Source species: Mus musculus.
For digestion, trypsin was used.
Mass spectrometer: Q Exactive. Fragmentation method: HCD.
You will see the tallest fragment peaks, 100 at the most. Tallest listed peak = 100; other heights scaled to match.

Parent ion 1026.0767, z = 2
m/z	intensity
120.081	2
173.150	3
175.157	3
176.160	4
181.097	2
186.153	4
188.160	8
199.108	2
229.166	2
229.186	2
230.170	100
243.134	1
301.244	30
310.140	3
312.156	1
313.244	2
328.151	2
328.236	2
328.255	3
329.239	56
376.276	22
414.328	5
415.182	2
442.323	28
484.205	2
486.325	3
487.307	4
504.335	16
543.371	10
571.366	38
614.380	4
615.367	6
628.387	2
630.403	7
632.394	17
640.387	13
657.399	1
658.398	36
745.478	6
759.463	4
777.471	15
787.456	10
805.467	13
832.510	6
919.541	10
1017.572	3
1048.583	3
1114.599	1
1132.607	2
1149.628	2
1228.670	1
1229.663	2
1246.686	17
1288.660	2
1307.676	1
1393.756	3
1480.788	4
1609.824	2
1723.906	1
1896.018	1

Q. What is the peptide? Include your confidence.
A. [TMT6plex]-VLESFPTESSIQQK[TMT6plex]
Certainty: confident

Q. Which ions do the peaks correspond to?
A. 120.081 = imm(F), 181.097 = internal PT-18, 199.108 = internal PT, 230.170 = cleaved tag, 243.134 = internal LE, 301.244 = a1, 310.140 = internal PTE-18, 328.151 = internal PTE, 329.239 = b1, 376.276 = y1, 414.328 = a2, 415.182 = internal PTES, 442.323 = b2, 486.325 = y2-18, 487.307 = y2-17, 504.335 = y2, 543.371 = a3, 571.366 = b3, 614.380 = y3-18, 615.367 = y3-17, 630.403 = a4, 632.394 = y3, 640.387 = b4-18, 658.398 = b4, 745.478 = y4, 777.471 = a5, 787.456 = b5-18, 805.467 = b5, 832.510 = y5, 919.541 = y6, 1017.572 = precursor-17^2, 1048.583 = y7, 1114.599 = b8-18, 1132.607 = b8, 1149.628 = y8, 1228.670 = y9-18, 1229.663 = y9-17, 1246.686 = y9, 1288.660 = b10-18, 1393.756 = y10, 1480.788 = y11, 1609.824 = y12

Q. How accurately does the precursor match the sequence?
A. The calculated value is m/z 1026.0749, and the resulting error is +1.8 ppm.

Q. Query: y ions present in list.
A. y1, y2, y3, y4, y5, y6, y7, y8, y9, y10, y11 and y12.

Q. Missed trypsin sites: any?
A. It has none.

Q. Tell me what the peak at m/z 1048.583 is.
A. m/z 1048.583 is labelled y7, which refers to the last 7 residues (ESSIQQK), charge 1+.